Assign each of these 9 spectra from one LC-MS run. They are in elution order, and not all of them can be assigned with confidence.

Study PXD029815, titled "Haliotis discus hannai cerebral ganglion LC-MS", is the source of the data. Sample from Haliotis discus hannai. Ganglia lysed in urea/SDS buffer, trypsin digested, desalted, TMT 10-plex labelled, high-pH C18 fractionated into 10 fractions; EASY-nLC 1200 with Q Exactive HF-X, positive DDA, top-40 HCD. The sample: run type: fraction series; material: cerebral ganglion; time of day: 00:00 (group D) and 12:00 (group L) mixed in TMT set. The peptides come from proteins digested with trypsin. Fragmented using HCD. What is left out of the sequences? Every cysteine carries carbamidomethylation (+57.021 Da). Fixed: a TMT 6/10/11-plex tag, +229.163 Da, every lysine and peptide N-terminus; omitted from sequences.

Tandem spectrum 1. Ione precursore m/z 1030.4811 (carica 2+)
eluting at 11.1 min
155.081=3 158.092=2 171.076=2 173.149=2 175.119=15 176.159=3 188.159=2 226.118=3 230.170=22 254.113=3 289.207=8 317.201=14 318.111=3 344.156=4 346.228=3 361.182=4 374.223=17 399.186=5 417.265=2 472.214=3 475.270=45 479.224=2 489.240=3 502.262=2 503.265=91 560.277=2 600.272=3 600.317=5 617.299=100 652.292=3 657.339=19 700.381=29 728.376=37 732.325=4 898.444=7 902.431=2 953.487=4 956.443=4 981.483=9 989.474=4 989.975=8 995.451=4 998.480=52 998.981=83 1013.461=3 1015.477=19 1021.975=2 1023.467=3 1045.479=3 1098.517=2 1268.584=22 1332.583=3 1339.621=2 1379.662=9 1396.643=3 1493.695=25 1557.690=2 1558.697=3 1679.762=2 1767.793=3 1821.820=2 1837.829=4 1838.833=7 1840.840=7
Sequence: SGEPGAP[+15.9949]GM[+15.9949]P[+15.9949]GLDGAQGER 75%; else anything else 25%
Measured neutral mass: 2058.948 Da
Peaks accounted for: 155.081: int. PG | 158.092: y1-NH3 | 171.076: int. P[+15.9949]G | 175.119: y1 | 226.118: int. PGA | 230.170: cleaved tag | 289.207: a1 | 317.201: b1 | 318.111: int. P[+15.9949]GM[+15.9949] | 344.156: y3-NH3 | 346.228: a2 | 361.182: y3 | 374.223: b2 | 399.186: int. P[+15.9949]GLD | 472.214: y4-NH3 | 475.270: a3 | 489.240: y4 | 503.265: b3 | 560.277: y5 | 600.272: y6-NH3 | 600.317: b4 | 617.299: y6 | 657.339: b5 | 700.381: a6 | 728.376: b6 | 732.325: y7 | 898.444: b8 | 902.431: y9 | 981.483: b9-CH4SO | 998.480: precursor-CH4SO^2+ | 998.981: precursor-CH4SO^2+ iso1 | 1015.477: y10 | 1045.479: b9 | 1098.517: y11-CH4SO | 1268.584: y13-CH4SO | 1332.583: y13 | 1339.621: y14-CH4SO | 1379.662: b13-CH4SO | 1396.643: y15-CH4SO | 1493.695: y16-CH4SO | 1557.690: y16 | 1558.697: y16 iso1 | 1679.762: y18-CH4SO

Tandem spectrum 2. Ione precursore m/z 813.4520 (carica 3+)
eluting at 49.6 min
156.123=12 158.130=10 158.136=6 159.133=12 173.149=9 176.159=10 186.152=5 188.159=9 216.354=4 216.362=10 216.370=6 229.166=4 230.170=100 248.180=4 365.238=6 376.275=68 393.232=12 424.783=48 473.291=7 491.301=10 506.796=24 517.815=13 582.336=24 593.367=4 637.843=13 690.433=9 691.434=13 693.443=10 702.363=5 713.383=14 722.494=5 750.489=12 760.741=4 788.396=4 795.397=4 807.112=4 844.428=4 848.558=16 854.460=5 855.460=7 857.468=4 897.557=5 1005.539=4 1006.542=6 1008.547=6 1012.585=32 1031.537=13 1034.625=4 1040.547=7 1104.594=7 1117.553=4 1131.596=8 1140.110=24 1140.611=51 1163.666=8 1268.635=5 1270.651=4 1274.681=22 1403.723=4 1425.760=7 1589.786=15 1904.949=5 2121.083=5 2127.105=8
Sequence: YKFDFDEADKDK with an M+1 precursor 99%
Explained intensity: 62%
Backbone bonds with an ion: 9 of 11
Protein match: Calmodulin-like protein 3 (A0A565DC68)
Residues: 83-94
Measured neutral mass: 2437.334 Da (M+1 peak)
Order not shown by the fragments: F5-D6, A8-D9
Peaks accounted for: 230.170: cleaved tag | 365.238: a1 | 376.275: y1 | 393.232: b1 | 424.783: y3^2+ | 473.291: y2-H2O | 491.301: y2 | 506.796: b4^2+ | 517.815: y5^2+ | 582.336: y6^2+ | 637.843: b6^2+ | 702.363: b7^2+ | 713.383: y8^2+ | 722.494: a2 | 750.489: b2 | 795.397: b9^2+ | 807.112: precursor-H2O^3+ | 844.428: y10^2+ | 848.558: y3 | 897.557: b3 | 1012.585: b4 | 1031.537: b11^2+ | 1034.625: y5 | 1163.666: y6 | 1274.681: b6 | 1403.723: b7 | 1425.760: y8 | 1589.786: b9

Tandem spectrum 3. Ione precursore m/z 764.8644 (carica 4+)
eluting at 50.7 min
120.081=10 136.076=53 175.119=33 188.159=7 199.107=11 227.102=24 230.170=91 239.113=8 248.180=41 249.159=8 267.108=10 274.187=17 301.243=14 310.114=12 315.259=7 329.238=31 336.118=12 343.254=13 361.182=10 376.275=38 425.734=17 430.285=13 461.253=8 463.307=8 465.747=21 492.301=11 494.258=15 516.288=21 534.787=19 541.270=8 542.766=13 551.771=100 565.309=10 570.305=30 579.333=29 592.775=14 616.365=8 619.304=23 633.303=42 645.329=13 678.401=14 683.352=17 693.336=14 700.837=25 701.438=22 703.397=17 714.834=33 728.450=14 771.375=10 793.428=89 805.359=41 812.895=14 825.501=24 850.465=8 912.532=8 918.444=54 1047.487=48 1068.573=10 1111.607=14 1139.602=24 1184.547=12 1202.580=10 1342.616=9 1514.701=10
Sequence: VYSVDHGDYYITAGTHELCEQNVR with an M+1 precursor 99%
Explained intensity: 63%
Backbone bonds with an ion: 20 of 23
Protein match: Hemocyanin type 1 (A0A7R6RYX0)
Residues: 3389-3412
Measured neutral mass: 3055.428 Da (M+1 peak)
Order not shown by the fragments: T12-A13, G14-T15, Q21-N22
Peaks accounted for: 136.076: Imm-Y | 175.119: y1 | 230.170: cleaved tag | 239.113: int. TH | 267.108: int. HE | 274.187: y2 | 301.243: a1 | 310.114: int. DHG | 329.238: b1 | 336.118: int. GDY | 465.747: b6^2+ | 492.301: b2 | 494.258: b7^2+ | 516.288: y4 | 542.766: b8-H2O^2+ | 551.771: b8^2+ | 579.333: b3 | 592.775: y9^2+ | 633.303: b9^2+ | 645.329: y5 | 678.401: b4 | 714.834: b10^2+ | 771.375: b11^2+ | 793.428: b5 | 805.359: y6 | 812.895: b12-H2O^2+ | 918.444: y7 | 1047.487: y8 | 1184.547: y9 | 1342.616: y11 | 1514.701: y13

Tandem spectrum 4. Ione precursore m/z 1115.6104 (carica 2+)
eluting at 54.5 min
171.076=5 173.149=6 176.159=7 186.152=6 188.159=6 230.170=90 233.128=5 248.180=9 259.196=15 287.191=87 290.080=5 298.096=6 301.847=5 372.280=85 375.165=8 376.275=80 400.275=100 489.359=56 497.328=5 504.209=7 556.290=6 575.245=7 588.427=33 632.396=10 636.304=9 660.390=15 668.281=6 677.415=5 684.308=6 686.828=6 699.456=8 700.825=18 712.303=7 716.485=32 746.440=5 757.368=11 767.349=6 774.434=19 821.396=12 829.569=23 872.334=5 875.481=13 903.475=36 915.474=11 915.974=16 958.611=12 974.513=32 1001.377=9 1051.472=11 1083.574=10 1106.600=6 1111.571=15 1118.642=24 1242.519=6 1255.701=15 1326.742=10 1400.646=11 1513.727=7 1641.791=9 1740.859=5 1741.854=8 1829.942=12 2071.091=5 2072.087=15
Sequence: GLPYNEAHCEIQVLK with an M+1 precursor 99%
Explained intensity: 89%
Backbone bonds with an ion: 14 of 14
Protein match: Hemocyanin type 2 (A0A7R6MNQ8)
Residues: 2698-2712
Measured neutral mass: 2229.206 Da (M+1 peak)
Order not shown by the fragments: none
Peaks accounted for: 230.170: cleaved tag | 259.196: a1 | 287.191: b1 | 290.080: int. CE | 298.096: int. HC | 372.280: a2 | 375.165: int. PYN | 376.275: y1 | 400.275: b2 | 489.359: y2 | 497.328: b3 | 504.209: int. PYNE | 556.290: b8^2+ | 575.245: int. PYNEA | 588.427: y3 | 632.396: a4 | 636.304: b9^2+ | 660.390: b4 | 699.456: y4-NH3 | 700.825: b10^2+ | 712.303: int. PYNEAH | 716.485: y4 | 746.440: a5 | 757.368: b11^2+ | 774.434: b5 | 821.396: b12^2+ | 829.569: y5 | 875.481: a6 | 903.475: b6 | 915.474: y13^2+ | 915.974: y13^2+ iso1 | 958.611: y6 | 974.513: b7 | 1083.574: a8 | 1106.600: precursor-NH3^2+ | 1111.571: b8 | 1118.642: y7 | 1255.701: y8 | 1326.742: y9 | 1400.646: b10 | 1513.727: b11 | 1641.791: b12 | 1740.859: b13 | 1741.854: b13 iso1 | 1829.942: y13

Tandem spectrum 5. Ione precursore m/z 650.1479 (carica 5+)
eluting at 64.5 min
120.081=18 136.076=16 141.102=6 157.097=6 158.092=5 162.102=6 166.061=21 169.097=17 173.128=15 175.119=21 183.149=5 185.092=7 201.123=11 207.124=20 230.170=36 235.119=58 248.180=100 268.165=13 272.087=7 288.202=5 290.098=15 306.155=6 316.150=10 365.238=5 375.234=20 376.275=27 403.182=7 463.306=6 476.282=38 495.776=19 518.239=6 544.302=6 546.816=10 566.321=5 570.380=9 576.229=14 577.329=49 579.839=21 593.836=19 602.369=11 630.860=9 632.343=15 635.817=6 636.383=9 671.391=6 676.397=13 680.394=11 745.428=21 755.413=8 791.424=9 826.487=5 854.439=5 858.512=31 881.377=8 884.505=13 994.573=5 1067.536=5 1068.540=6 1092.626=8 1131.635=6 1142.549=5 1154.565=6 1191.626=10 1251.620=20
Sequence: LSSDLIPHPAVISEPAHPSFEDVTTSLR with an M+2 precursor 99%
Explained intensity: 46%
Backbone bonds with an ion: 16 of 27
Protein match: Hemocyanin type 1 (A0A7R6RYX0)
Residues: 827-854
Measured neutral mass: 3245.703 Da (M+2 peak)
Order not shown by the fragments: L1-D4, P7-H8, P9-A10, I12-H17, F20-E21
Peaks accounted for: 120.081: Imm-F | 158.092: y1-NH3 | 175.119: y1 | 230.170: cleaved tag | 268.165: int. PAV | 272.087: int. SSD-H2O | 288.202: y2 | 290.098: int. SSD | 306.155: int. HPA | 316.150: int. SDL | 375.234: y3 | 403.182: int. SSDL | 476.282: y4 | 546.816: b8^2+ | 576.229: int. PSFED | 577.329: y5 | 630.860: b10^2+ | 632.343: b4 | 671.391: b11-H2O^2+ | 676.397: y6 | 680.394: b11^2+ | 745.428: b5 | 791.424: y7 | 858.512: b6 | 1067.536: y9 | 1068.540: y20-NH3^2+ | 1092.626: b8 | 1154.565: y10 | 1251.620: y11

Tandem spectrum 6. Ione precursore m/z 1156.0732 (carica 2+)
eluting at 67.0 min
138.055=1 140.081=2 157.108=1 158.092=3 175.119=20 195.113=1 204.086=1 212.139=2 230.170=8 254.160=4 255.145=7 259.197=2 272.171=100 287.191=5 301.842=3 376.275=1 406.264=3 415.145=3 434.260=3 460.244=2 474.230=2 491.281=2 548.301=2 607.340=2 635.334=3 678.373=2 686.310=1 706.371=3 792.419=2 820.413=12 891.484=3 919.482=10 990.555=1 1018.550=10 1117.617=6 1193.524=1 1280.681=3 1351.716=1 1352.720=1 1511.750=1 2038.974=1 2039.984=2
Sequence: GFGGSANVVVYACLPDSDPR with an M+1 precursor 99%
Explained intensity: 95%
Backbone bonds with an ion: 17 of 19
Protein match: Hemocyanin type 1 (A0A7R6RYX0)
Residues: 328-347
Measured neutral mass: 2310.132 Da (M+1 peak)
Order not shown by the fragments: P15-D16, S17-D18
Peaks accounted for: 157.108: y1-H2O | 158.092: y1-NH3 | 175.119: y1 | 230.170: cleaved tag | 254.160: y2-H2O | 255.145: y2-NH3 | 259.197: a1 | 272.171: y2 | 287.191: b1 | 406.264: a2 | 415.145: int. PDSD | 434.260: b2 | 474.230: y4 | 491.281: b3 | 548.301: b4 | 607.340: a5 | 635.334: b5 | 678.373: a6 | 686.310: y6 | 706.371: b6 | 792.419: a7 | 820.413: b7 | 891.484: a8 | 919.482: b8 | 990.555: a9 | 1018.550: b9 | 1117.617: b10 | 1193.524: y10 | 1280.681: b11 | 1351.716: b12 | 1352.720: b12 iso1 | 1511.750: b13 | 2038.974: b18 | 2039.984: b18 iso1

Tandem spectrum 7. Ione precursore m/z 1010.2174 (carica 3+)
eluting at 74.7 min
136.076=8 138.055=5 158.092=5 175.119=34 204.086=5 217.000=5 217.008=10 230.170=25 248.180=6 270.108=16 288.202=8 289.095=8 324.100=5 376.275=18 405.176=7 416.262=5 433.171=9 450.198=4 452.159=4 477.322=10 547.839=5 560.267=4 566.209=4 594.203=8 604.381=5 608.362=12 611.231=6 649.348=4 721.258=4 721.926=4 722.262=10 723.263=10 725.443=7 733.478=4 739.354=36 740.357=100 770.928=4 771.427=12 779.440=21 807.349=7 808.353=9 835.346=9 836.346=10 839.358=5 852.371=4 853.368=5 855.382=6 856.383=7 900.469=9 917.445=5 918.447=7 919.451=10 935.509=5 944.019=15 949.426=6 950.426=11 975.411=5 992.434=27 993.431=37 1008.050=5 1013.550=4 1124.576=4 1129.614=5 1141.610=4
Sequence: KRNQETINDLTDQLEYMTK with an M+1 precursor 99%
Explained intensity: 24%
Backbone bonds with an ion: 9 of 18
Protein match: Paramyosin (A0A286QYA2)
Residues: 116-134
Measured neutral mass: 3027.630 Da (M+1 peak)
Order not shown by the fragments: K1-N8, L10-D12
Peaks accounted for: 136.076: Imm-Y | 230.170: cleaved tag | 376.275: y1 | 477.322: y2 | 608.362: y3 | 721.926: b8^2+ | 770.928: b9-NH3^2+ | 771.427: y4 | 779.440: b9^2+ | 900.469: y5 | 935.509: b12-NH3^2+ | 944.019: b12^2+ | 1008.050: b13^2+ | 1013.550: y6 | 1124.576: y7-NH3 | 1141.610: y7

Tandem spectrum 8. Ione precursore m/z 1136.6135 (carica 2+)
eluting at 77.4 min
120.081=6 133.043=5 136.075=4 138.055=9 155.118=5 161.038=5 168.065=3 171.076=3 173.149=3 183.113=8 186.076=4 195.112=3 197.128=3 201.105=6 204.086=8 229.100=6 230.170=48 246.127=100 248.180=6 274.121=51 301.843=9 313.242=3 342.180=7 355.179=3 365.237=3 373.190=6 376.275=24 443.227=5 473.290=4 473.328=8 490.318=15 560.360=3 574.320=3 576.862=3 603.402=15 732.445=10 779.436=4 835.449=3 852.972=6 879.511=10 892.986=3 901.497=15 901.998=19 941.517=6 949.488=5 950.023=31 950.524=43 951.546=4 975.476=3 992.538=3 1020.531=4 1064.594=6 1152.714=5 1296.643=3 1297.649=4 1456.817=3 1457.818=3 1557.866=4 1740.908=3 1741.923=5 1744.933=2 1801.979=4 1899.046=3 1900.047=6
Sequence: CIVPPFTYNAFELNK with an M+1 precursor 99%
Explained intensity: 26%
Backbone bonds with an ion: 8 of 14
Protein match: Hemocyanin type 1 (A0A7R6RYX0)
Residues: 3374-3388
Measured neutral mass: 2271.212 Da (M+1 peak)
Order not shown by the fragments: I2-V3, P4-Y8, N9-A10
Peaks accounted for: 120.081: Imm-F | 133.043: Imm-C(cam) | 136.075: Imm-Y | 230.170: cleaved tag | 376.275: y1 | 473.290: y2-NH3 | 490.318: y2 | 603.402: y3 | 732.445: y4 | 835.449: y12^2+ | 879.511: y5 | 941.517: y14^2+ | 1064.594: y7

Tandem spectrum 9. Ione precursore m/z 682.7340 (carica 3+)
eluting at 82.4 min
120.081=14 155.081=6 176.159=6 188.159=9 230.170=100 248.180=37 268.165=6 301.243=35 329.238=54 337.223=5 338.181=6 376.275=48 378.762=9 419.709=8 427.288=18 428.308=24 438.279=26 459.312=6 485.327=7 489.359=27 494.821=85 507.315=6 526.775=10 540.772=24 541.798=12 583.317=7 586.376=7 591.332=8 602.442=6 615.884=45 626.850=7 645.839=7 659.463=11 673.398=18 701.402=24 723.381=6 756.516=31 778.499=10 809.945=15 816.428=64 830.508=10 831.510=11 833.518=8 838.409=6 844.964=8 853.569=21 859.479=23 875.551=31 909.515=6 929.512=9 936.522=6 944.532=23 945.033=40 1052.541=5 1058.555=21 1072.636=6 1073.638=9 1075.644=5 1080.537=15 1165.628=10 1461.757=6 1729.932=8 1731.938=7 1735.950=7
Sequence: VVGTDDIELPPGILK, carrying a sodium ion in place of a proton (+21.982 Da) at an undetermined site 90%
Protein match: Hemocyanin type 1 (A0A7R6RYX0)
Residues: 2887-2901
Measured neutral mass: 2045.180 Da
Peaks accounted for: 155.081: int. PG | 230.170: cleaved tag | 268.165: int. PGI | 301.243: a1 | 329.238: b1 | 376.275: y1 | 378.762: y5^2+ | 427.288: y6^2+ | 428.308: b2 | 485.327: b3 | 489.359: y2 | 586.376: b4 | 602.442: y3 | 615.884: y9^2+ | 659.463: y4 | 673.398: y10^2+ | 701.402: b5 | 756.516: y5 | 809.945: y13^2+ | 816.428: b6 | 853.569: y6 | 859.479: y14^2+ | 929.512: b7 | 1052.541: a8 | 1080.537: b8